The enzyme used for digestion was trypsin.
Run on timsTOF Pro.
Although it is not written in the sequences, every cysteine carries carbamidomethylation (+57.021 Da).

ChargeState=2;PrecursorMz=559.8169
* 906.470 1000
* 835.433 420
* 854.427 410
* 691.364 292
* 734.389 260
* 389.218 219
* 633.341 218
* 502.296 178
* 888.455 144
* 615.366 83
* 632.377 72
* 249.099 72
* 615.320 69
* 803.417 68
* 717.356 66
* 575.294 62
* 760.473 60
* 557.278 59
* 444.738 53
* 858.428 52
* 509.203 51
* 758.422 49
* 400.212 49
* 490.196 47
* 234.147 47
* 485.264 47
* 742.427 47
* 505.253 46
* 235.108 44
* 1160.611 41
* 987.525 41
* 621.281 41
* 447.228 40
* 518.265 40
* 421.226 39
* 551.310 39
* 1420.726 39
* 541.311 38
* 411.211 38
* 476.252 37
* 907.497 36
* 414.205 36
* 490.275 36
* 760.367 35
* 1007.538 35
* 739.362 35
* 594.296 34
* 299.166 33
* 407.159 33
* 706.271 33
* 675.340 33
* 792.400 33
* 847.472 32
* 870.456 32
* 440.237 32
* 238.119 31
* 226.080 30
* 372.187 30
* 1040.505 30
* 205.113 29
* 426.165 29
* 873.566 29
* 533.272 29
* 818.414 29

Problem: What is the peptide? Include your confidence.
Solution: LVATTMLGQGK, high, 99%

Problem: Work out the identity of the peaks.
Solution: 372.187 = y4-NH3; 389.218 = y4; 444.738 = y9-H2O^2; 447.228 = int TTML; 485.264 = y5-NH3; 502.296 = y5; 551.310 = parent-NH3^2; 633.341 = y6; 717.356 = y7-NH3; 734.389 = y7; 818.414 = y8-NH3; 835.433 = y8; 888.455 = y9-H2O; 906.470 = y9; 987.525 = y10-H2O

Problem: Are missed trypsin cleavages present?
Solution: Zero.

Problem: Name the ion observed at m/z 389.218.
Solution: Identity of m/z 389.218: y4 - the last 4 residues (GQGK), charge 1+.